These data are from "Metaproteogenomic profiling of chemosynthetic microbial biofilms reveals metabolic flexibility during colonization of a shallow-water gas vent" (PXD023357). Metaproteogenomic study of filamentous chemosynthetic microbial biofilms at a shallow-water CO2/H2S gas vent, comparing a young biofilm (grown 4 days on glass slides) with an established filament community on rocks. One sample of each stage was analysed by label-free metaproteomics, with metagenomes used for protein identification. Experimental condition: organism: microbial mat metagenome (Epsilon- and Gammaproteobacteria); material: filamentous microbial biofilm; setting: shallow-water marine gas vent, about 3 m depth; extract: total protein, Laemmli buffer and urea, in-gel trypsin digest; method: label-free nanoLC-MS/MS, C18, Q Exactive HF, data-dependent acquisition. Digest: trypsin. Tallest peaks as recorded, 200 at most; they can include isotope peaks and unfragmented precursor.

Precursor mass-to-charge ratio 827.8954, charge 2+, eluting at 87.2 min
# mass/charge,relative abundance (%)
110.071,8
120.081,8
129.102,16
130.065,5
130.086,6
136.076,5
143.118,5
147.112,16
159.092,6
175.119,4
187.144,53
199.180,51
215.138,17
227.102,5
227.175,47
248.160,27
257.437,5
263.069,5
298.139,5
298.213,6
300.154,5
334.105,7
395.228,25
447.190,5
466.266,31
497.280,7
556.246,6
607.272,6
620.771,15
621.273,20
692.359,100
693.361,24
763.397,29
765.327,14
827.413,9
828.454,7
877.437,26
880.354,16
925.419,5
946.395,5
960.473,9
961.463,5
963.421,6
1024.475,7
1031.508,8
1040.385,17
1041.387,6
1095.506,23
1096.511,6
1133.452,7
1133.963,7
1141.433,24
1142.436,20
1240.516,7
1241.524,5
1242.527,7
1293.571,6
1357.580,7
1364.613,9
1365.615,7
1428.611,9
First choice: ILADM(ox)AM(ox)NAPEAFTK (prob. 0.99)
Modified residues: oxidation on M5 and oxidation on M7
Calculated monoisotopic mass: 1653.7742 Da
Bonds covered: 11 of 14
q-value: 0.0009
Neutral mass: 1653.776 Da
Fragment ions: y1 147.11, y2 248.16, y3 395.23, y4 466.27, y6 692.36, y7 763.40, y8 877.44, y9 1024.48, y10 1095.51, y12 1357.58, y13 1428.61, b2 227.18, b3 298.21, b9 963.42, y1-H2O 129.10, y1-NH3 130.09, y9-CH4SO 960.47, y10-CH4SO 1031.51, y12-CH4SO 1293.57, y13-CH4SO 1364.61, b9-NH3 946.40, a2 199.18, internal-PE 227.10, internal-DM(ox) 263.07, internal-APE 298.14, internal-LAD 300.15, internal-ADM(ox) 334.11, internal-LADM(ox) 447.19, imm F 120.08, y6 isotope 693.36, y10 isotope 1096.51, y13-CH4SO isotope 1365.62